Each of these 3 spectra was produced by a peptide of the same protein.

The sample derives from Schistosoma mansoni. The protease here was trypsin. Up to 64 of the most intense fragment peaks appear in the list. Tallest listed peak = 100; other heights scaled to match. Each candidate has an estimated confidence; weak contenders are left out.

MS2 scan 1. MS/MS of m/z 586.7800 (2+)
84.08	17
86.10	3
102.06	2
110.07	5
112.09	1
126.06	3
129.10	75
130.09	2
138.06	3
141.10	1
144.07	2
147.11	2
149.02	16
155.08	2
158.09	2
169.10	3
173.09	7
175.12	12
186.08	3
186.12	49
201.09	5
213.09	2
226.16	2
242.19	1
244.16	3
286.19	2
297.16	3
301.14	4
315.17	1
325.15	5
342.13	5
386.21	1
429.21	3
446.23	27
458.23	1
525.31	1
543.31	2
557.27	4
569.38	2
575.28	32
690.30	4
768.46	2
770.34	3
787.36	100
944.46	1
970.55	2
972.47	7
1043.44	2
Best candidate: AEGKPDEPSSR [secure]
Marked peaks: 84.08 [immonium K-NH3] | 102.06 [immonium E] | 112.09 [immonium R-NH3] | 158.09 [y1-NH3] | 173.09 [a2] | 175.12 [y1] | 186.12 [int. GK] | 201.09 [b2] | 213.09 [int. PD] | 226.16 [int. KP] | 297.16 [int. EGK-H2O] | 315.17 [int. EGK] | 342.13 [int. PDE] | 386.21 [b4] | 429.21 [y4-NH3] | 446.23 [y4] | 458.23 [y8^2+] | 557.27 [y5-H2O] | 575.28 [y5] | 690.30 [y6] | 787.36 [y7] | 972.47 [y9]

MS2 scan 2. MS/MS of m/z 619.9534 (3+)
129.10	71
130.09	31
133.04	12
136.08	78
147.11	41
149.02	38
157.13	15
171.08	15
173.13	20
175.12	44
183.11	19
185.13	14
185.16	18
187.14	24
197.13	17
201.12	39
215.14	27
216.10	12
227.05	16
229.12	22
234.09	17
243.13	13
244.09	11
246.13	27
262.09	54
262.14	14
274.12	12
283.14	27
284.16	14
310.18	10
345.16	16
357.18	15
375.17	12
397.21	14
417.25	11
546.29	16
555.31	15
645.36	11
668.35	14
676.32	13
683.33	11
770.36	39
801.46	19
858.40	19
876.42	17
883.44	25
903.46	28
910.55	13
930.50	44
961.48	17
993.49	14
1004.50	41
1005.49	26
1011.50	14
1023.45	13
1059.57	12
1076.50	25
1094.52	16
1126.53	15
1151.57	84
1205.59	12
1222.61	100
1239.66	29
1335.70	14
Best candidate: TC[+57.0215]TC[+57.0215]LAFTNIREEDK [secure]
Marked peaks: 129.10 [y1-H2O] | 130.09 [y1-NH3] | 133.04 [immonium C(cam)] | 147.11 [y1] | 234.09 [a2] | 262.09 [b2] | 262.14 [y2] | 345.16 [int. C[+57.0215]LA] | 375.17 [int. TC[+57.0215]L] | 668.35 [y11^2+] | 676.32 [y5] | 903.46 [y7] | 1004.50 [y8] | 1151.57 [y9] | 1205.59 [y10-NH3] | 1222.61 [y10] | 1335.70 [y11]

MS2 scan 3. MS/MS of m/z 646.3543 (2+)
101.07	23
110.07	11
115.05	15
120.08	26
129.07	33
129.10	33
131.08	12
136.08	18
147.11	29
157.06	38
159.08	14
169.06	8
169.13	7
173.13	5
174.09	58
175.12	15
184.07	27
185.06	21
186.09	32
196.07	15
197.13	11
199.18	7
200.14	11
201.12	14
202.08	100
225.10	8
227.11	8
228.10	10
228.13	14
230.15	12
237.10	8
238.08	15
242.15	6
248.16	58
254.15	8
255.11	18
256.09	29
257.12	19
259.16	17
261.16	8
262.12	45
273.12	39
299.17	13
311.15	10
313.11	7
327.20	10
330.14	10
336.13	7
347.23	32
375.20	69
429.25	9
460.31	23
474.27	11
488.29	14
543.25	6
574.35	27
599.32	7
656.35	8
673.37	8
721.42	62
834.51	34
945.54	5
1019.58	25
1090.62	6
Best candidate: NSAGQIFNLVTK [secure]
Marked peaks: 101.07 [immonium Q] | 120.08 [immonium F] | 129.07 [int. AG] | 129.10 [y1-H2O] | 131.08 [int. SA-CO] | 147.11 [y1] | 159.08 [int. SA] | 173.13 [int. VT-CO] | 174.09 [a2] | 184.07 [b2-H2O] | 185.06 [b2-NH3] | 186.09 [int. GQ] | 200.14 [int. NL-CO] | 201.12 [int. VT] | 202.08 [b2] | 228.13 [int. NL] | 230.15 [y2-H2O] | 242.15 [int. QI] | 248.16 [y2] | 255.11 [b3-H2O] | 256.09 [b3-NH3] | 257.12 [int. AGQ] | 261.16 [int. IF] | 262.12 [int. FN] | 273.12 [b3] | 299.17 [int. GQI] | 313.11 [b4-NH3] | 327.20 [int. NLV] | 330.14 [b4] | 347.23 [y3] | 375.20 [int. IFN] | 460.31 [y4] | 474.27 [int. FNLV] | 488.29 [int. IFNL] | 574.35 [y5] | 721.42 [y6] | 834.51 [y7] | 945.54 [y8-NH3] | 1019.58 [y9] | 1090.62 [y10]

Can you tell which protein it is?
60S ribosomal protein L7a (A0A3Q0KV34).

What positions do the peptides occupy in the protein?
NSAGQIFNLVTK (115-126), AEGKPDEPSSR (147-157), TCTCLAFTNIREEDK (223-237).

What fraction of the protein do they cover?
Coverage = 38/291 residues = 13%.